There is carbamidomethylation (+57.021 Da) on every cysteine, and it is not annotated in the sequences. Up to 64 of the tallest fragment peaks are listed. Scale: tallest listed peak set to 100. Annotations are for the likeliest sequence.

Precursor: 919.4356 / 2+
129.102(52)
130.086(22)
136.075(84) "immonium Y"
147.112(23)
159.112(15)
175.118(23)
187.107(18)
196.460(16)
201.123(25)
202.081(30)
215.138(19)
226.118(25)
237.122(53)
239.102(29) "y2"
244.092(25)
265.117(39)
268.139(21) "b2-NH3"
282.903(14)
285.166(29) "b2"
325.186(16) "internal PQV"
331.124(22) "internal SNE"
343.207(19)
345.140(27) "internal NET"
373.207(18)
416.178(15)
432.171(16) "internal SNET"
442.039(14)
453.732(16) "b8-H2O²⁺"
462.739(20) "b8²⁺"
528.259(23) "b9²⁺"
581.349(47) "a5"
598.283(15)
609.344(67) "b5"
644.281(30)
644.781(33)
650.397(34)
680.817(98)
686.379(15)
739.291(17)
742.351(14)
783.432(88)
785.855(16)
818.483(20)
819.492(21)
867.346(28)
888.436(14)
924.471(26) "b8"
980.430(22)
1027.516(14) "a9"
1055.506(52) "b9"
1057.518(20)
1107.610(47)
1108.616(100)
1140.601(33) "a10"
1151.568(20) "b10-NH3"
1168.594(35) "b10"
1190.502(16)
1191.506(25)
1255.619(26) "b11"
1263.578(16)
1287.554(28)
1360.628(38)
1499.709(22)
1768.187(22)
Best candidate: QRPQVPSMMISNETYG
How sure: highly likely, 85%
Modifications: none
Molecular formula: C77H124N22O26S2
Error: +3.7 ppm
Matched intensity: 33%
Cleavages seen: 7 of 15
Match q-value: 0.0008
Protein: ArfGAP with SH3 domain, ankyrin repeat and PH domain 2b (asap2b, A0A671VZ50)
Protein positions: 748-763
Specificity: one end was not made by the enzyme
Stretches of unproven order: Q1-R2, P3-V5, P6-M8, N12-T14, Y15-G16

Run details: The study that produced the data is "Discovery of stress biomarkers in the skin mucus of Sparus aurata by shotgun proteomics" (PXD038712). The sample was taken from Sparus aurata. Recorded for this sample: material: skin mucus; treatment: hypoxia. For digestion, trypsin was used. Measured on Q Exactive.